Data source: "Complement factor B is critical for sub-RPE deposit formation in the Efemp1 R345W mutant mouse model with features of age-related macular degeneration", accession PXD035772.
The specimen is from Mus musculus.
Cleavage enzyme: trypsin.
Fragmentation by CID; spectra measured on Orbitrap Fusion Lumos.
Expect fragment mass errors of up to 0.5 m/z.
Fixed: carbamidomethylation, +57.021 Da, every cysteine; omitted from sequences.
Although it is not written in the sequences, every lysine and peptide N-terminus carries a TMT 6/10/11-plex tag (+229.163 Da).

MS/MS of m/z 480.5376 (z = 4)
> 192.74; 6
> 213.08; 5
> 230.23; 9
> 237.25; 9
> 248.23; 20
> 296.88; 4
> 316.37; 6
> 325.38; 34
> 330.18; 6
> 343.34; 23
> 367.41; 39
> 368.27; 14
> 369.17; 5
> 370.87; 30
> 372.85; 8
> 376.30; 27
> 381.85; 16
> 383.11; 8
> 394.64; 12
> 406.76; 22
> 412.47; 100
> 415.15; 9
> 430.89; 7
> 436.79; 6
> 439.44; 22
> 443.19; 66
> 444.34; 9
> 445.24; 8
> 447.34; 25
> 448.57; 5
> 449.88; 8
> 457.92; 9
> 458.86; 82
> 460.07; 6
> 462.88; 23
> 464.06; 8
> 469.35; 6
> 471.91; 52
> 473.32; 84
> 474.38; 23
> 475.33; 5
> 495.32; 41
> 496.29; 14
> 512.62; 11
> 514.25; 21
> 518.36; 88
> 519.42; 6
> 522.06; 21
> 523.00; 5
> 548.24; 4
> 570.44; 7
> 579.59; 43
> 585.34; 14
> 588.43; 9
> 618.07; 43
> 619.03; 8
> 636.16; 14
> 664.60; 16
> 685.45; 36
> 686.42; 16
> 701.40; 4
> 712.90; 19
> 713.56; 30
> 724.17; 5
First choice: HQPGIDKPDPK (confident, 99%)
Mods: only the fixed ones | Chemical formula: C78[13C]12H146N19[15N]3O23 | Source protein: Interferon regulatory factor 2 (Irf2, P23906) | Neutral mass: 1918.121 Da | Order taken from the database: none
Ion assignments: 237.25: y_2^2+, 248.23: b_2^2+, 325.38: b_4^2+, 343.34: y_4^2+, 367.41: b_1, 376.30: y_1, 381.85: b_5^2+, 412.47: b_7^3+, 439.44: b_6^2+, 473.32: y_2, 474.38: y_2 isotope, 495.32: b_2, 496.29: b_2 isotope, 518.36: y_10^3+, 522.06: y_5^2+, 579.59: y_6^2+, 588.43: y_3, 618.07: b_7^2+, 636.16: y_7^2+, 664.60: y_8^2+, 685.45: y_4, 686.42: y_4 isotope, 712.90: y_9^2+, 724.17: b_9^2+